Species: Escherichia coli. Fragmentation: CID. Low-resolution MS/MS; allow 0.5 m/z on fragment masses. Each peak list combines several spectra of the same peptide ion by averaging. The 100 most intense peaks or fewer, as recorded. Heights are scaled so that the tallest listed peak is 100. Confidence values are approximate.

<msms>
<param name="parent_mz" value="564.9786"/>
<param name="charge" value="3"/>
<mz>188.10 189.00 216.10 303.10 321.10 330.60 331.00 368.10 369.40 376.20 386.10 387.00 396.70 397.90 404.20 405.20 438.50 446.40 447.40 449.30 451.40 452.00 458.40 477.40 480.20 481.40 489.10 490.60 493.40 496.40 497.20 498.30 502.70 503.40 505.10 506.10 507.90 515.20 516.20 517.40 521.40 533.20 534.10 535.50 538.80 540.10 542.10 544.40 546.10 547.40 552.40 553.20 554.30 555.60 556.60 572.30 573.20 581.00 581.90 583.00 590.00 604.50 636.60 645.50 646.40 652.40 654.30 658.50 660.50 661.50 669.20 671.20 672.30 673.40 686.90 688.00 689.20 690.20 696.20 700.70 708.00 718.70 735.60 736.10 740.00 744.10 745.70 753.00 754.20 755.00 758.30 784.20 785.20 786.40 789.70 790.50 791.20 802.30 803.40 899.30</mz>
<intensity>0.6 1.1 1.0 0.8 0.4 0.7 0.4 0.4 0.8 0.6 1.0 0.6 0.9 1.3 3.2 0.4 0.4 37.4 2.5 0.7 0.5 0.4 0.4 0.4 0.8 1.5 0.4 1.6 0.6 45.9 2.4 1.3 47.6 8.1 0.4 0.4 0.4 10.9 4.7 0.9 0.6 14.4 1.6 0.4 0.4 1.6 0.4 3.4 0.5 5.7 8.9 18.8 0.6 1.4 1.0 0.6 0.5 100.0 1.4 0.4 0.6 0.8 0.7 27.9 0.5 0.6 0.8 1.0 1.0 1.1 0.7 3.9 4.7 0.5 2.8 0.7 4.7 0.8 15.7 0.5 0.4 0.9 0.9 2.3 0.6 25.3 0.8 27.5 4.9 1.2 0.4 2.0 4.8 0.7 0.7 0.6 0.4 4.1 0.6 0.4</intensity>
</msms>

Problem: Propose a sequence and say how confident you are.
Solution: {"GMNTEGVLPGPLRVPR": 0.99}

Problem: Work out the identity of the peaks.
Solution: b4 404.20 | b4 iso1 405.20 | y8++ 446.40 | y14-H2O+++ 496.40 | y9++ 502.70 | b5-H2O 515.20 | b5 533.20 | b5 iso1 534.10 | y10++ 552.40 | y11++ 581.00 | y12++ 645.50 | b7-H2O 671.20 | b7-NH3 672.30 | b7-NH3 iso1 673.40 | y13-H2O++ 686.90 | b7 689.20 | b7 iso1 690.20 | y13++ 696.20 | y14-H2O++ 744.10 | y14++ 753.00 | b8 802.30 | b8 iso1 803.40

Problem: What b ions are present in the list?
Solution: b4, b5, b7 and b8.

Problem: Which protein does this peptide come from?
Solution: L-serine dehydratase 1 (sdaA, P16095), residues 223 to 238.